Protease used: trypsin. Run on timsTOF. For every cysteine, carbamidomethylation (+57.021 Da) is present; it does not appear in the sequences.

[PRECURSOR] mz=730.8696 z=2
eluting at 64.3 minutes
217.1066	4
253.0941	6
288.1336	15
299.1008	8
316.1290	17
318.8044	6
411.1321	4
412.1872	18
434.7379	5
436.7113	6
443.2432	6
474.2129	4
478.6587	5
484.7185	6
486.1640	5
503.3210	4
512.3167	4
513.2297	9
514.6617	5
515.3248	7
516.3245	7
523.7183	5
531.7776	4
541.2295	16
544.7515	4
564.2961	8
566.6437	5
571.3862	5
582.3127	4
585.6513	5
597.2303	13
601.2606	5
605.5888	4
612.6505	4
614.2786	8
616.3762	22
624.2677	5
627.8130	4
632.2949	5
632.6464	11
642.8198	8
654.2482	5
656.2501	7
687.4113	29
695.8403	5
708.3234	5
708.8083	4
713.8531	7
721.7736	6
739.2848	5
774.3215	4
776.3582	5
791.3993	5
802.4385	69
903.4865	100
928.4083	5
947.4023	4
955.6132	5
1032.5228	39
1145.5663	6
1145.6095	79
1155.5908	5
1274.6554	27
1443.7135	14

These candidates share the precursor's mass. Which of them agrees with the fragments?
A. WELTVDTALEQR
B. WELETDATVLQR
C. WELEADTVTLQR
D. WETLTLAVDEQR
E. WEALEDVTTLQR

Option B, WELETDATVLQR. Matching the b and y ions to the spectrum gives 4 for A, 10 for B, 6 for C, 3 for D and 3 for E.

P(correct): 0.99
Marked peaks: 288.1336 is a2, 316.1290 is b2, 443.2432 is y8-H2O++, 515.3248 is y4, 564.2961 is y10-H2O++, 616.3762 is y5, 687.4113 is y6, 774.3215 is b6, 802.4385 is y7, 903.4865 is y8, 928.4083 is b8-H2O, 1032.5228 is y9, 1145.6095 is y10, 1274.6554 is y11